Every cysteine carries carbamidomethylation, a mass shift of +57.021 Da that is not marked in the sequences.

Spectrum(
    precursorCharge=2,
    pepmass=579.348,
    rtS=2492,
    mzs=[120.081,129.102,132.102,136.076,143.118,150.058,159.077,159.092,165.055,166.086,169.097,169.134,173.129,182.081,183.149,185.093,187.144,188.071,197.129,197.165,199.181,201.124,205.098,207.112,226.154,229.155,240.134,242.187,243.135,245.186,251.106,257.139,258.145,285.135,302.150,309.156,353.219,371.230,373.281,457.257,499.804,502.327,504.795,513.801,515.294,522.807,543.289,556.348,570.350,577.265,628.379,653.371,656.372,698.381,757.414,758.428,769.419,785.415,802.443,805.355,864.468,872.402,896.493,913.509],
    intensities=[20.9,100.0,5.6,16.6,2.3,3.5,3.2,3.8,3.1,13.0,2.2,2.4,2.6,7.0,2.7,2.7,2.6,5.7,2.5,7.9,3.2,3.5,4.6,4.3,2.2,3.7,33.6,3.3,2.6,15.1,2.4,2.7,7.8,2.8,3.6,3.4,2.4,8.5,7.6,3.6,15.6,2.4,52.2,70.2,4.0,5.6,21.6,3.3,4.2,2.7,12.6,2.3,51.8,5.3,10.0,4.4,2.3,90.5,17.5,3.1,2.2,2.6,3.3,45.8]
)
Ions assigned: 132.10 y1+ | 159.08 TG internal | 240.13 EK-H2O internal | 242.19 KL internal | 243.14 IE internal | 245.19 y2+ | 258.15 EK internal | 353.22 IEK-H2O internal | 371.23 IEK internal | 373.28 y3+ | 457.26 b8++ | 502.33 y4+ | 504.80 b9-H2O++ | 513.80 b9++ | 515.29 a5+ | 543.29 b5+ | 628.38 a6+ | 656.37 b6+ | 785.42 b7+ | 913.51 b8+
Candidate peptides:
1. RETGVIEKLL (0.99)
Backbone bonds with an ion: 5 of 9; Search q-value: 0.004; Species: Homo sapiens; Order taken from the database: R1-V5

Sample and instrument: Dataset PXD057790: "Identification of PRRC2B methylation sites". The sample was taken from Homo sapiens. Anti-HA immunoprecipitation from HEK 293T cells; S-trap digestion with chymotrypsin, reduction and alkylation, Oasis HLB cleanup; nanoAcquity nanoLC on Q Exactive Plus, DDA Top10; Proteome Discoverer search for arginine methylation. Recorded for this sample: strain: HEK 293T; extract: chymotrypsin digest. For digestion, chymotrypsin was used. Peptide fragmentation: HCD.